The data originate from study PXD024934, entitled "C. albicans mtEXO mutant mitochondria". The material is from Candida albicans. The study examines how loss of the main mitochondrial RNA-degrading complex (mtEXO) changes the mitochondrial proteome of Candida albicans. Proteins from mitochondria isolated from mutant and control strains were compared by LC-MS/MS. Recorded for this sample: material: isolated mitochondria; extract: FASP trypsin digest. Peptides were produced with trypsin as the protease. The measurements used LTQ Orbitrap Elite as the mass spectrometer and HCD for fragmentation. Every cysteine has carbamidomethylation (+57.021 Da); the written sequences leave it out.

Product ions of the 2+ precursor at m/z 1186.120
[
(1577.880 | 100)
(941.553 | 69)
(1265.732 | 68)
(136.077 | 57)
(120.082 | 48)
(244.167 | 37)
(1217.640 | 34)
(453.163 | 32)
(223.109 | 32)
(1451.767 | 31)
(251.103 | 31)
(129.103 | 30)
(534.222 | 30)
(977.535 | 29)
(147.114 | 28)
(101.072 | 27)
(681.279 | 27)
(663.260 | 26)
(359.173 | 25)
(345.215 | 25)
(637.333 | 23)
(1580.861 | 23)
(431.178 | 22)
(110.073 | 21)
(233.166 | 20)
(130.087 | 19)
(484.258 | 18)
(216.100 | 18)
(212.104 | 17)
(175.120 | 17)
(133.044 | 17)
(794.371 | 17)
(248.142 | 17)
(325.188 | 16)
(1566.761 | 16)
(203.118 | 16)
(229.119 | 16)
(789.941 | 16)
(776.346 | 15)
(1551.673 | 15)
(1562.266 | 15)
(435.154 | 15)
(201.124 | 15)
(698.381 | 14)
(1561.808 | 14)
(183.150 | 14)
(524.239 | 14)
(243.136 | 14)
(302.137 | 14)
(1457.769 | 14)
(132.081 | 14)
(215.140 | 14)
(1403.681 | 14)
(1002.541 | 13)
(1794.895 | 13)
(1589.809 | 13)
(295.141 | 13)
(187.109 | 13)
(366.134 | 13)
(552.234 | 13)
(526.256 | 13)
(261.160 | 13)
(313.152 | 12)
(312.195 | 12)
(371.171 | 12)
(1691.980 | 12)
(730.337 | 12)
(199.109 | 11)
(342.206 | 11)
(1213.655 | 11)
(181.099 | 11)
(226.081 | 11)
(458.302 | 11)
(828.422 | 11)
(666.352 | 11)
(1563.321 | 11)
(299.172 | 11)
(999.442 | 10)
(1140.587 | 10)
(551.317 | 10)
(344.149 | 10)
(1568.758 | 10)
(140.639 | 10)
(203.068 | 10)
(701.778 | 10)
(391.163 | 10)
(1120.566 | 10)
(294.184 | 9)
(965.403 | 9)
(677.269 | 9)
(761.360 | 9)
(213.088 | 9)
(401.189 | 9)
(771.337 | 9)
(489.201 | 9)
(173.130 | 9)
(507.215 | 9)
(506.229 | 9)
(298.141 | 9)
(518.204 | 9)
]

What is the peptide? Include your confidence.
SYSDVELPTNPNLPSWIITPK
Estimated probability: 0.98

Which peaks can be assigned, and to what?
y1-H2O = 129.10, y1-NH3 = 130.09, immonium Y = 136.08, y1 = 147.11, a2 = 223.11, y2 = 244.17, b2 = 251.10, LPT-H2O internal = 294.18, PTN-H2O internal = 295.14, SDV internal = 302.14, LPT internal = 312.20, PTN internal = 313.15, PNL internal = 325.19, VEL internal = 342.21, DVE internal = 344.15, y3 = 345.22, YSD internal = 366.13, SDVE internal = 431.18, b4-H2O = 435.15, b4 = 453.16, y4 = 458.30, LPSW internal = 484.26, a5 = 524.24, b5-H2O = 534.22, b5 = 552.23, PTNPNL internal = 637.33, b6-H2O = 663.26, b6 = 681.28, b7-H2O = 776.35, b7 = 794.37, y8 = 941.55, y11 = 1265.73, y14 = 1577.88

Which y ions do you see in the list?
y1, y2, y3, y4, y8, y11 and y14.

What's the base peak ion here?
Identity of m/z 1577.880: y14 - the last 14 residues (PTNPNLPSWIITPK), charge 1+.